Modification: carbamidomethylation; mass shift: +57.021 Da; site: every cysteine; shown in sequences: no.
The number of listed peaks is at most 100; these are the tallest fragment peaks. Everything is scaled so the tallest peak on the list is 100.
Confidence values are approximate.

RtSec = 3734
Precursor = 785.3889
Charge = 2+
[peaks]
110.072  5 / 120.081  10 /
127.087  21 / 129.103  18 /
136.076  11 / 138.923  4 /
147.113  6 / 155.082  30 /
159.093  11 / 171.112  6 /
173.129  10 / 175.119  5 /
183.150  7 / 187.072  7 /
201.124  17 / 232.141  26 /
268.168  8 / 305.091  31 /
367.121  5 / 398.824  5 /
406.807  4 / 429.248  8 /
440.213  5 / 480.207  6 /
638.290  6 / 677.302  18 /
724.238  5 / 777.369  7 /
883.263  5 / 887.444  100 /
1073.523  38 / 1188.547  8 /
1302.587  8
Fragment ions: a2 at 127.087; b2 at 155.082; imm W at 159.093; internal LG at 171.112; y1 at 175.119; y2 at 232.141; b3 at 268.168; internal PLND at 440.213; b5-NH3 at 480.207; y6 at 677.302; y8 at 887.444; y9 at 1073.523; y10 at 1188.547; y11 at 1302.587
Possible sequences: {"GPLNDWPLGLCDGR": "fairly high, 90%"}
Calculated mass: 1568.7406 Da
Precursor error: +14.4 ppm
Matched intensity: 63%
Cleavages seen: 8 of 13
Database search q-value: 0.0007
Species: Sordaria macrospora
Precursor neutral mass: 1568.763 Da
Residues the ladder does not order: G1-P2, P7-L8, G9-D12

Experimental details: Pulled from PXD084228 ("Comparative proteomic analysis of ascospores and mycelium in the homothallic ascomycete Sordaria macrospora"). The sample originates from Sordaria macrospora. Recorded for this sample: genotype: wild type; medium: SWG medium. The digesting enzyme was trypsin. Instrument: Q Exactive HF, HCD.